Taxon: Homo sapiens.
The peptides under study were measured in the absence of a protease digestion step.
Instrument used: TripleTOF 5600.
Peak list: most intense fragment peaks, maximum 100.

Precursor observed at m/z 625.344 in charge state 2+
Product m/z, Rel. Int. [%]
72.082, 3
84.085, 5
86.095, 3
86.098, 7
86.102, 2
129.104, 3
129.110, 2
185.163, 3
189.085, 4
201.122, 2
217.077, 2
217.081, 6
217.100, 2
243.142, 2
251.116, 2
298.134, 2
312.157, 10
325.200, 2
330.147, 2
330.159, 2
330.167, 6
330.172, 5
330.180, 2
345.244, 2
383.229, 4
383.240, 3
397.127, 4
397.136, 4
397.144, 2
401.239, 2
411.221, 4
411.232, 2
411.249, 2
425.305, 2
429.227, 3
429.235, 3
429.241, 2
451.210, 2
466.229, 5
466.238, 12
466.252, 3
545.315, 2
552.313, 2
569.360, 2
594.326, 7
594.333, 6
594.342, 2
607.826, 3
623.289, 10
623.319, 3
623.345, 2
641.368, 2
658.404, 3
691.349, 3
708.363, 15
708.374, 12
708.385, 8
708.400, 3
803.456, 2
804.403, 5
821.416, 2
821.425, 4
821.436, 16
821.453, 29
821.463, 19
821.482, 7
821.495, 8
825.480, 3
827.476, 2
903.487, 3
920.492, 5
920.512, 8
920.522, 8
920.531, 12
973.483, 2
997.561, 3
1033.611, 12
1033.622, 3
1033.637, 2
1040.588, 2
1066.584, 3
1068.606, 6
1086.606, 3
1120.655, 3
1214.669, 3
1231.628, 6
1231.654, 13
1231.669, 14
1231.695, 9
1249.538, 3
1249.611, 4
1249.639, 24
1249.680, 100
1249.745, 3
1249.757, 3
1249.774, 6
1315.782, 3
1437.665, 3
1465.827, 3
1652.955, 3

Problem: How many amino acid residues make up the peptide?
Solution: 11 residues.

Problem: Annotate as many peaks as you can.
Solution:
466.238,y4
594.333,y5 +K
708.374,y6 +N
821.463,y7 +L
411.232,y7 2+
920.531,y8 +V
1033.611,y9 +L
1120.655,y10 +S
217.081,b2 +ES
330.167,b3 +L
429.235,b4 +V
997.561,b9
1068.606,b10 +A
691.349,y6-NH3
903.487,y8-NH3
552.313,y10-NH3 2+
312.157,b3-H2O
411.221,b4-H2O
189.085,a2
401.239,a4
1249.680,precursor
72.082,imm(V)
86.095,imm(L/I)

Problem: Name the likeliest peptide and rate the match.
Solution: ESLVLNKGRAY
How sure: very strong